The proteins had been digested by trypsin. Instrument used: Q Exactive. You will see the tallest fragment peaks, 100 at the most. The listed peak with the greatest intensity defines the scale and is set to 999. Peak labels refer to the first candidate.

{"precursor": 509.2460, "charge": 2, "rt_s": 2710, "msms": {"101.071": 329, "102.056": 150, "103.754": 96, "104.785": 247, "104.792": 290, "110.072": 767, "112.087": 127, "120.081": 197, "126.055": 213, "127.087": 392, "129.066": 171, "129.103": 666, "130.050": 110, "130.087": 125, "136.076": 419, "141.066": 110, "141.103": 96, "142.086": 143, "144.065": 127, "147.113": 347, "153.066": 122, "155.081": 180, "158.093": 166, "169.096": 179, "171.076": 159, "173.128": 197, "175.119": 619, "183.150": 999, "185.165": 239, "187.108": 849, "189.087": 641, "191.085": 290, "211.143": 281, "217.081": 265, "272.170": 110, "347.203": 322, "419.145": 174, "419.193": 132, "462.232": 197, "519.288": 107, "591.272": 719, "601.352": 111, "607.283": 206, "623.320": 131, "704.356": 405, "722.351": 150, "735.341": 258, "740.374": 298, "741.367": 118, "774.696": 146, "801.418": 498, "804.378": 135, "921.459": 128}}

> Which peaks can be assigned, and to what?
175.119 [y1 +R], 347.203 [y3 +TA], 462.232 [y4 +D], 591.272 [y5 +E], 704.356 [y6 +I], 801.418 [y7 +P], 217.081 [b2 +SE], 158.093 [y1-NH3], 189.087 [a2], 102.056 [E immonium], 112.087 [R-NH3 immonium]

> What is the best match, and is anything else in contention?
SEPIEDTAR
Estimated confidence: 99%
Other contenders: nothing close

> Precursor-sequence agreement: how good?
The deviation from the calculated m/z of 509.2460 is 0.0 ppm.

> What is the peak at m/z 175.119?
The peak at m/z 175.119 belongs to y1, i.e. the last residue (R), charge 1+.

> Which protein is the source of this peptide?
Ornithine carbamoyltransferase (argF, Q7WKW6), residues 92 to 100.